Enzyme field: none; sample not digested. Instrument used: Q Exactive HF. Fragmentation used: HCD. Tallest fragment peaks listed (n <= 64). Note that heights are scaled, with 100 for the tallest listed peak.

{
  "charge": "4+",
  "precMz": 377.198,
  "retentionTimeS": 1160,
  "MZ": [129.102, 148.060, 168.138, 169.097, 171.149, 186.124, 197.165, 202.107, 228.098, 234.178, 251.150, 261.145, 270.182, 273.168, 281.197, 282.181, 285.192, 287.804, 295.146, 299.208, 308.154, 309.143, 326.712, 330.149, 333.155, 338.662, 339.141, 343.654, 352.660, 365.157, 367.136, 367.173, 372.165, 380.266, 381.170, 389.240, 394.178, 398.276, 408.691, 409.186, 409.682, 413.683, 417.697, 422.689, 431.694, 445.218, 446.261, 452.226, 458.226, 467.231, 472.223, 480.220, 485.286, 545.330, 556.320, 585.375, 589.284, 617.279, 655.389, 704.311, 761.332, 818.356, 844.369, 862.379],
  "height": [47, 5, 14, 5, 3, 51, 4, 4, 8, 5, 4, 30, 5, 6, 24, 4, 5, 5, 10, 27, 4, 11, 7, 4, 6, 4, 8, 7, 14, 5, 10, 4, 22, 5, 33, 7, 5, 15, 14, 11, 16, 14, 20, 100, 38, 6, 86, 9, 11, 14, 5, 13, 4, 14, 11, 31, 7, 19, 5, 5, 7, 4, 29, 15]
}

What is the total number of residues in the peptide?
Peptide length = 15 residues.

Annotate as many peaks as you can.
m/z 148.06: y1 +E
m/z 261.15: y2 +L
m/z 389.24: y3 +K
m/z 446.26: y4 +G
m/z 545.33: y5 +V
m/z 273.17: y5^2
m/z 367.14: b4
m/z 480.22: b5 +I
m/z 617.28: b6 +H
m/z 309.14: b6^2
m/z 704.31: b7 +S
m/z 352.66: b7^2
m/z 761.33: b8 +G
m/z 381.17: b8^2
m/z 862.38: b9 +T
m/z 431.69: b9^2
m/z 343.65: b7-18^2
m/z 372.17: b8-18^2
m/z 844.37: b9-18
m/z 422.69: b9-18^2
m/z 472.22: b10-18^2
m/z 339.14: a4
m/z 452.23: a5
m/z 589.28: a6
m/z 186.12: internal-GK
m/z 251.15: internal-HI
m/z 285.19: internal-VGK
m/z 299.21: internal-GKL
m/z 398.28: internal-VGKL

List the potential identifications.
GGDHIHSGTVVGKLE
Confidence: 0.99

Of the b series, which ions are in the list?
b4, b5, b6, b7, b8 and b9.

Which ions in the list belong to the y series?
y1, y2, y3, y4 and y5.